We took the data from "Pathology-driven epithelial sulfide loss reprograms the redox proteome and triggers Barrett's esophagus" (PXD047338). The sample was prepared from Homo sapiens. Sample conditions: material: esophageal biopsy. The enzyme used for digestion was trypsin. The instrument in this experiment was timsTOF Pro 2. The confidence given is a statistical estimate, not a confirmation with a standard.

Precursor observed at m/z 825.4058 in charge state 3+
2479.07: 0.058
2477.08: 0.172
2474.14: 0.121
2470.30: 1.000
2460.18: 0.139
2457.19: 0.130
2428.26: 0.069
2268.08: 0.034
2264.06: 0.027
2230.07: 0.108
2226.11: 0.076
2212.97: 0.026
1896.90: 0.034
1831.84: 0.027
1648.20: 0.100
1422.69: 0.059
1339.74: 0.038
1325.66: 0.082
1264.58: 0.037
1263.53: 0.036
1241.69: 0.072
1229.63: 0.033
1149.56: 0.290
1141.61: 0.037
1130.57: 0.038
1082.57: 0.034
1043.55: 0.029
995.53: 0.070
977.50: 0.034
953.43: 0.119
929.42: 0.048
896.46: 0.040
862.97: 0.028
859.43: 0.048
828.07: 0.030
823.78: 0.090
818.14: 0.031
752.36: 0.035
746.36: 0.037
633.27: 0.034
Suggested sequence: LPSVPTVDSVSQDPVSNM[Oxidation]SITER
Reliability: highly likely, 90%
Competing matches: none found
Theoretical neutral mass: 2473.2006 Da; Mass error: -2.0 ppm; Bonds covered: 9 of 22; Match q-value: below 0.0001; Species: Homo sapiens; Order not shown by the fragments: L1-P2, S3-S9, S16-N17, M18-R23
What each peak is: 752.36 = y6, 953.43 = y8, 1149.56 = y10, 1264.58 = y11, 2264.06 = y21, 896.46 = b9, 995.53 = b10, 1082.57 = b11, 1325.66 = b13, 1422.69 = b14